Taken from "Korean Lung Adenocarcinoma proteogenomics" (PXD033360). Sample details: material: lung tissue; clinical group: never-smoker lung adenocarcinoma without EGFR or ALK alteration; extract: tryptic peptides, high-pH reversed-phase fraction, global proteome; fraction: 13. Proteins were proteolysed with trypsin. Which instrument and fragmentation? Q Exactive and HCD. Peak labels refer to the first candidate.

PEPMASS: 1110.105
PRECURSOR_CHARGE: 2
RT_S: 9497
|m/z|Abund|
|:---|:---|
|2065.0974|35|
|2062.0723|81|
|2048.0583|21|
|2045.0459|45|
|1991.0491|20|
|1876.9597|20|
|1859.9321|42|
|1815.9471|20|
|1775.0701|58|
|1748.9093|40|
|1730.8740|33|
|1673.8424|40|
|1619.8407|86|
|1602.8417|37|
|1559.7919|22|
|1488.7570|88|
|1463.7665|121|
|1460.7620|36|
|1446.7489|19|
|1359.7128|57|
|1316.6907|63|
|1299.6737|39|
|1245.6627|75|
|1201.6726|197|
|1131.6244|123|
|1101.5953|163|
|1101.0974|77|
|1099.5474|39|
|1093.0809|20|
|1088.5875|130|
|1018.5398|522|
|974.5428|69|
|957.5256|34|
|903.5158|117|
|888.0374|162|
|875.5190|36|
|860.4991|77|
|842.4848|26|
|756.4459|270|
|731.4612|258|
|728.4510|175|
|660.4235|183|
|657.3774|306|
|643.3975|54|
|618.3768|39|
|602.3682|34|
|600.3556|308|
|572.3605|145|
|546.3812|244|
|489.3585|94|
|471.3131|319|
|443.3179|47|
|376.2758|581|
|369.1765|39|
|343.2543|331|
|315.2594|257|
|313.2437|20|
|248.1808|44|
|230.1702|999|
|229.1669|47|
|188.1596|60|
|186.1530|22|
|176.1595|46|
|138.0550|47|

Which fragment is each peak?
{"y1 +K(tmt)": 376.2758, "y2 +I": 489.3585, "y3 +G": 546.3812, "y4 +N": 660.4235, "y5 +A": 731.4612, "y6 +E": 860.4991, "y7 +N": 974.5428, "y8 +N": 1088.5875, "y9 +I": 1201.6726, "y10 +D": 1316.6907, "y11 +F": 1463.7665, "y14 +EGV": 1748.9093, "y15 +Q": 1876.9597, "b1 +(tmt)-I": 343.2543, "b2 +Q": 471.3131, "b3 +E": 600.3556, "b4 +G": 657.3774, "b5 +V": 756.4459, "b6 +F": 903.5158, "b7 +D": 1018.5398, "b8 +I": 1131.6244, "b9 +N": 1245.6627, "b10 +N": 1359.7128, "b11 +E": 1488.7570, "b12 +A": 1559.7919, "b13 +N": 1673.8424, "y4-NH3": 643.3975, "y6-H2O": 842.4848, "y7-NH3": 957.5256, "y10-NH3": 1299.6737, "y11-NH3": 1446.7489, "y13-NH3": 1602.8417, "y15-NH3": 1859.9321, "a1": 315.2594, "a2": 443.3179, "a3": 572.3605, "a5": 728.4510, "a6": 875.5190, "a11": 1460.7620, "prec-H2O++": 1101.0974, "prec-NH3++": 1101.5953, "intact tag": 230.1702}

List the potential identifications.
1. (tmt)-IQEGVFDINNEANGIK(tmt)	almost certain, 99%

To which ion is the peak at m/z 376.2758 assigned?
Ion: y1. m/z: 376.2758. Corresponds to the last residue (K), charge 1+.

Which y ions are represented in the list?
y1, y2, y3, y4, y5, y6, y7, y8, y9, y10, y11, y14 and y15.

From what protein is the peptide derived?
Ras-related protein Rab-2A (RAB2A, P61019), residues 171 to 186.

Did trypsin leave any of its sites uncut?
It has none.